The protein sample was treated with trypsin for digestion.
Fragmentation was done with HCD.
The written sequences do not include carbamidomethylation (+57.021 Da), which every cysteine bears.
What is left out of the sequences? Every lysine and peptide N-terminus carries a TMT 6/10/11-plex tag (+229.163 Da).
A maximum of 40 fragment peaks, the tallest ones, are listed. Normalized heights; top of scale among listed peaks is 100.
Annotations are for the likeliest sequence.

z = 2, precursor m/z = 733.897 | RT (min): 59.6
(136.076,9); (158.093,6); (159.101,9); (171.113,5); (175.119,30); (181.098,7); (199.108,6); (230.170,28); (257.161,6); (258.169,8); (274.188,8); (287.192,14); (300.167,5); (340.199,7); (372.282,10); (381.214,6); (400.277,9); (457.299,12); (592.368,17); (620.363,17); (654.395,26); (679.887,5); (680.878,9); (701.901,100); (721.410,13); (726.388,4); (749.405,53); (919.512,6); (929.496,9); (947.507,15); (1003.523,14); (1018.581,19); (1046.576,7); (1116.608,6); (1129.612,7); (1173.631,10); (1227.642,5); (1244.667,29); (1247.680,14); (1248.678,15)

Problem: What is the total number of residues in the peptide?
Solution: It contains 11 residues.

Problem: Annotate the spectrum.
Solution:
mz,ion
136.076,imm(Y)
158.093,y1-NH3
175.119,y1
230.170,intact tag
257.161,y2-NH3
274.188,y2
287.192,b1
372.282,a2
400.277,b2
457.299,b3
592.368,a4
620.363,b4
654.395,y6-CH4SO
701.901,prec-CH4SO 2+
721.410,a5
749.405,b5
919.512,a7
929.496,b7-H2O
947.507,b7
1003.523,y9-CH4SO
1018.581,a8
1046.576,b8
1116.608,y10-CH4SO
1129.612,b9-CH4SO

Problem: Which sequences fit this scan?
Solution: GLGYEPTVM[+15.9949]VR
Confidence: near certain, 99%
Alternatives: none found

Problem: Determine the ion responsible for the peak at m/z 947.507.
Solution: The signal at m/z 947.507 corresponds to b7, namely the first 7 residues (GLGYEPT), charge 1+.

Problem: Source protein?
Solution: Thioredoxin reductase 1, mitochondrial (Trxr1, P91938), residues 313 to 323 (not unique: other genes encoding it, 1).